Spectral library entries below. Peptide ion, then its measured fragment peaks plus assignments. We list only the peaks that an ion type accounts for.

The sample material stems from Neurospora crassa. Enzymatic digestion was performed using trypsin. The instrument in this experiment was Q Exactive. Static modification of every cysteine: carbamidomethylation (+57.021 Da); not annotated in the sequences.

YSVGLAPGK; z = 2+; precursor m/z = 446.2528
129.102 29 y1-H2O
130.087 10 y1-NH3
136.076 100 immonium Y
147.113 23 y1
187.108 3 y2-NH3
204.134 15 y2
223.108 19 a2
233.092 5 b2-H2O
242.149 3 int(GLA)
244.130 1 int(SVG)
251.103 6 b2
270.180 1 int(VGL)
283.175 3 y3-H2O
301.187 55 y3
372.225 7 y4
542.329 7 y6
641.394 5 y7
728.428 4 y8
Probability correct: 99%

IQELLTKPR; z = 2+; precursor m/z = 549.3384
101.071 6 immonium Q
102.055 9 immonium E
112.088 3 immonium R-NH3
157.109 2 y1-H2O
158.092 7 y1-NH3
175.119 25 y1
187.144 4 int(LT-CO)
197.129 5 int(LT-H2O)
212.139 4 int(TK-H2O)
215.139 6 int(LT)
225.123 19 b2-NH3
226.153 2 int(KP)
230.113 5 int(QE-CO)
230.149 9 int(TK)
240.098 15 int(QE-H2O)
242.150 41 b2
243.133 3 int(EL)
255.146 10 y2-NH3
258.108 13 int(QE)
272.172 22 y2
307.702 4 y5++
353.180 3 b3-H2O
354.165 7 b3-NH3
364.244 5 y6++
371.192 26 b3
383.240 2 y3-NH3
400.266 13 y3
419.759 2 y7-H2O++
466.267 2 b4-H2O
483.307 2 y4-H2O
483.790 24 y8-H2O++
501.314 44 y4
596.385 2 y5-H2O
614.398 44 y5
710.462 3 y6-NH3
727.482 47 y6
856.524 100 y7
967.560 13 y8-NH3
984.592 13 y8
Probability correct: 99%

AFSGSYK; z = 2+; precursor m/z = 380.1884
120.081 100 immonium F
129.102 35 y1-H2O
130.086 14 y1-NH3
136.076 31 immonium Y
145.061 2 int(SG)
147.113 19 y1
191.118 44 a2
214.082 2 int(SGS-H2O)
219.112 2 b2
223.107 4 int(SY-CO)
232.093 9 int(SGS)
251.102 1 int(SY)
292.166 2 y2-H2O
310.175 12 y2
397.208 5 y3
436.221 1 y4-H2O
454.229 8 y4
523.248 2 y5-H2O
541.262 29 y5
670.323 2 y6-H2O
688.329 4 y6
Probability correct: 99%

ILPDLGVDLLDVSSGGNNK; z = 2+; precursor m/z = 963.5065
129.102 72 y1-H2O
130.086 23 y1-NH3
147.113 41 y1
199.180 95 a2
227.176 48 b2
261.155 20 y2
272.124 17 int(GVD)
286.140 20 int(DLG)
326.171 97 int(LPD)
342.202 14 int(DLL)
375.199 15 y3
383.194 55 int(PDLG)
385.208 28 int(DLGV)
411.260 14 a4
432.219 18 y4
439.256 27 b4
457.229 12 int(DLLD)
482.262 39 int(PDLGV)
489.243 40 y5
559.247 12 y6-NH3
576.272 51 y6
597.288 65 int(PDLGVD)
646.285 13 y7-NH3
663.305 100 y7
762.373 69 y8
860.366 15 y9-NH3
877.401 83 y9
973.464 10 y10-NH3
990.482 65 y10
1103.568 39 y11
1218.595 67 y12
1317.649 13 y13
1374.685 38 y14
Probability correct: 90%

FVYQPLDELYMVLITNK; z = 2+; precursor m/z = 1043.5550
101.071 9 immonium Q
104.053 3 immonium M
120.081 60 immonium F
129.102 27 y1-H2O
136.076 100 immonium Y
147.113 9 y1
183.149 19 int(PL-CO)
197.128 9 int(IT-H2O)
201.124 4 int(LD-CO)
211.144 9 int(PL)
215.139 3 int(IT)
216.098 5 int(TN)
219.149 71 a2
226.119 5 int(QP)
227.176 3 int(LI)
229.118 4 int(LD)
243.136 2 int(EL)
245.076 5 int(DE)
247.144 66 b2
261.156 12 y2
263.140 3 int(VY)
264.135 3 int(YQ-CO)
292.129 49 int(YQ)
326.172 24 int(PLD)
344.199 4 int(MVL)
358.161 11 int(LDE)
362.203 27 y3
382.208 3 a3
391.197 4 int(VYQ)
394.179 4 int(YMV)
410.207 13 b3
455.212 17 int(PLDE)
471.245 3 int(LDEL)
475.287 16 y4
507.266 4 int(LYMV)
538.261 4 b4
588.367 13 y5
687.443 5 y6
731.364 15 int(PLDELY)
818.481 3 y7
981.537 10 y8
1548.824 5 y13
Probability correct: 99%